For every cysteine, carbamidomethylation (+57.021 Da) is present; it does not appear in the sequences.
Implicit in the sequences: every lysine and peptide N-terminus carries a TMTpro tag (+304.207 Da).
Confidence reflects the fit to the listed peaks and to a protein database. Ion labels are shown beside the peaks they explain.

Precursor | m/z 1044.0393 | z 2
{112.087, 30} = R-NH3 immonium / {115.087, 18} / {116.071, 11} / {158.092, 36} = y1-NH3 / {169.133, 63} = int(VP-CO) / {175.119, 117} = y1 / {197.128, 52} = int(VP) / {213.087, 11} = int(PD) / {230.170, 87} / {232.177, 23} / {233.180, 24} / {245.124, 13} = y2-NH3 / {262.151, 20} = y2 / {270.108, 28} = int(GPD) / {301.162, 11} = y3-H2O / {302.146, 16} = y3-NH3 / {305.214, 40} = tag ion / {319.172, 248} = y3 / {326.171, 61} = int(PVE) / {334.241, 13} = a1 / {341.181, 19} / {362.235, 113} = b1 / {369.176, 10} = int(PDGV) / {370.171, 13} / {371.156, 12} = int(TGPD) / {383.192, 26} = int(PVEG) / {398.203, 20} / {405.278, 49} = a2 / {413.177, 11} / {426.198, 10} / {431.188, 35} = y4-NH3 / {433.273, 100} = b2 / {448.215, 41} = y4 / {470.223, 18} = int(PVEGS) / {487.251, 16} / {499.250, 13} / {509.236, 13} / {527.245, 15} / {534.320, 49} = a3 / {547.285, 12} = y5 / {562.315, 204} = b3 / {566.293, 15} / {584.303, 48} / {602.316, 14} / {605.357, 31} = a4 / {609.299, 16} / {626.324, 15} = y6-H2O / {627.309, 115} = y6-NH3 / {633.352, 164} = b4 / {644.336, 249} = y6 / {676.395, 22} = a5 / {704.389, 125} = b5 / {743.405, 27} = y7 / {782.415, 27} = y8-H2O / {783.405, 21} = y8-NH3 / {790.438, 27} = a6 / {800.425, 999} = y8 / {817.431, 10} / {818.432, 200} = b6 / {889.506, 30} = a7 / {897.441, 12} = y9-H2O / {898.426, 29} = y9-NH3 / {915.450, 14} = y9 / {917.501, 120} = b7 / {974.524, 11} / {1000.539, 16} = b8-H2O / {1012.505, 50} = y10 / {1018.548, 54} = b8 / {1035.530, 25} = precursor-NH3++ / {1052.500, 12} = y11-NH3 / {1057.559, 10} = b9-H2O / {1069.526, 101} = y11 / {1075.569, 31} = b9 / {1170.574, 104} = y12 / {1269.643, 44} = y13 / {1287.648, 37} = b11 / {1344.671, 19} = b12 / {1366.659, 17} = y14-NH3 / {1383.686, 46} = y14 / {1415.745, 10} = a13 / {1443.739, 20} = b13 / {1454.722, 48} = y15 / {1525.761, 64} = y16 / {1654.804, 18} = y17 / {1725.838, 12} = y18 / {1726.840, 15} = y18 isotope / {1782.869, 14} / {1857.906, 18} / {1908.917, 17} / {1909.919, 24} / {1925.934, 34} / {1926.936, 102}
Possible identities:
1. GAEAANVTGPDGVPVEGSR	0.99
Elemental formula: C81[13C]7H144N24[15N]2O32
Error: +1.2 ppm
Matched intensity: 88%
Backbone bonds with an ion: 18 of 18
Source protein: Y-box-binding protein 3 (YBX3, P16989)
Location: 151-169
Taxon: Homo sapiens
Measured neutral mass: 2086.064 Da

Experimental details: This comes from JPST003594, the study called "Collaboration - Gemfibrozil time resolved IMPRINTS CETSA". In terms of species, the sample is from Homo sapiens. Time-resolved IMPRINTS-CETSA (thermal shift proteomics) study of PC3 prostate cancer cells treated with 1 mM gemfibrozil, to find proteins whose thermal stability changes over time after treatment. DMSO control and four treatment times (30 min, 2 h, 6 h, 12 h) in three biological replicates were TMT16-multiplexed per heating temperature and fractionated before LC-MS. The sample: strain: PC3; fraction: 18. The digest was prepared with trypsin. Fragmentation by HCD; spectra measured on Q Exactive.